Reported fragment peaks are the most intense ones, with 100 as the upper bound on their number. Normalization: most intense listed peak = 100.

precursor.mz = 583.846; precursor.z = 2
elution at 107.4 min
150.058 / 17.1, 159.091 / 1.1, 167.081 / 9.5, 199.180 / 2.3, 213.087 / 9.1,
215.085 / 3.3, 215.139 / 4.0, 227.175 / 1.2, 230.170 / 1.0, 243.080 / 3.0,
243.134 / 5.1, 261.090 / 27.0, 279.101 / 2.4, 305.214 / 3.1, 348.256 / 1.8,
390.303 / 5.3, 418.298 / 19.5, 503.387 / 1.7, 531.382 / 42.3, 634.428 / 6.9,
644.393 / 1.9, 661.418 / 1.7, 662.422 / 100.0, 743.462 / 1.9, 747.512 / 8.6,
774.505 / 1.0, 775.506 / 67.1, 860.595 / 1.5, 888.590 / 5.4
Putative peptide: (tmtpro)-LLMLIEM
Estimated probability: 0.99
Lower-ranked matches: -
Mods: a TMTpro tag on the N-terminus
Calculated monoisotopic mass: 1165.6775 Da
Explained intensity: 90%
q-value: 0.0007
Protein match: Vesicle-fusing ATPase (Nsf, Q9QUL6)
Position in protein: 710-716
Organism: Rattus norvegicus
Termini: one end was not made by the enzyme
Order taken from the database: none
Peak labels: 150.06 is y1 | 199.18 is internal LI-CO | 215.14 is internal IE-CO | 227.18 is internal LI | 243.13 is internal IE | 261.09 is y2-H2O | 279.10 is y2 | 305.21 is tag ion | 390.30 is a1 | 418.30 is b1 | 503.39 is a2 | 531.38 is b2 | 634.43 is a3 | 662.42 is b3 | 747.51 is a4 | 775.51 is b4 | 860.60 is a5 | 888.59 is b5

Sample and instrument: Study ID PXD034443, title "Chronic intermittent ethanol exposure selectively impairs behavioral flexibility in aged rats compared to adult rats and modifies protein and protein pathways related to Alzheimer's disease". The sample material stems from Rattus norvegicus. Experimental condition: material: hippocampus; time: aged (70 weeks old at start); tmt mix: ethanol gavage and water gavage rats; fraction: 18. Enzyme used for proteolysis: trypsin. The instrument in this experiment was Q Exactive HF.